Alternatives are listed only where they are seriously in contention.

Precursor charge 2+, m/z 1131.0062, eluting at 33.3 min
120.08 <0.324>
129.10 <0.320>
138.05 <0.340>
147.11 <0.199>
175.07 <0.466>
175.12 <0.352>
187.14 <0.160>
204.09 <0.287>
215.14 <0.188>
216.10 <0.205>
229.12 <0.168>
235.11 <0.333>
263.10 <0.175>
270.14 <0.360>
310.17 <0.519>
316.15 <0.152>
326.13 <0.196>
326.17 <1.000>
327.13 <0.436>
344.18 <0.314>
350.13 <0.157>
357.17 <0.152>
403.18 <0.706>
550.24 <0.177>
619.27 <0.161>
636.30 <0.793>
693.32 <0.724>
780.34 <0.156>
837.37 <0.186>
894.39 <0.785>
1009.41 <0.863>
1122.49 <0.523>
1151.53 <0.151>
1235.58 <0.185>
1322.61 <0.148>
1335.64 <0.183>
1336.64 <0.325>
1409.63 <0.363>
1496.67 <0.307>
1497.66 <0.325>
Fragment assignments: 147.11 (y(1)) | 310.17 (y(2)) | 636.30 (y(6)) | 693.32 (y(7)) | 780.34 (y(8)) | 837.37 (y(9)) | 894.39 (y(10)) | 1009.41 (y(11)) | 1122.49 (y(12)) | 1235.58 (y(13)) | 1322.61 (y(14)) | 1409.63 (y(15)) | 1496.67 (y(16)) | 175.07 (b(2)) | 403.18 (b(4)) | 550.24 (b(5)) | 129.10 (y(1)-H2O) | 270.14 (b(3)-H2O) | 619.27 (b(6)-H2O) | 216.10 (SQ internal) | 229.12 (LD internal) | 235.11 (FS internal) | 263.10 (DF internal) | 316.15 (SLD internal) | 327.13 (PGGD internal) | 350.13 (DFS internal) | 120.08 (immonium F) | 1497.66 (y(16) iso1)
Sequence: SSLDFSQSSSLLN[Deamidated]GGSGPGGDYK - 90%
Elemental formula: C95H145N25O39; Error: -6.8 ppm; Bonds covered: 16 of 22; Protein match: Neurofilament medium polypeptide (NEFM, P07197); Neutral mass: 2259.998 Da

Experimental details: This one is from Homo sapiens. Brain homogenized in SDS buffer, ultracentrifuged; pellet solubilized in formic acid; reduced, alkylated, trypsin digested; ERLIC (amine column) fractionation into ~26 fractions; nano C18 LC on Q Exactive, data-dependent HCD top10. Experimental condition: run type: fraction series; material: post-mortem brain tissue; clinical group: dementia; fraction: ERLIC fraction 13. Spectra were acquired by HCD fragmentation.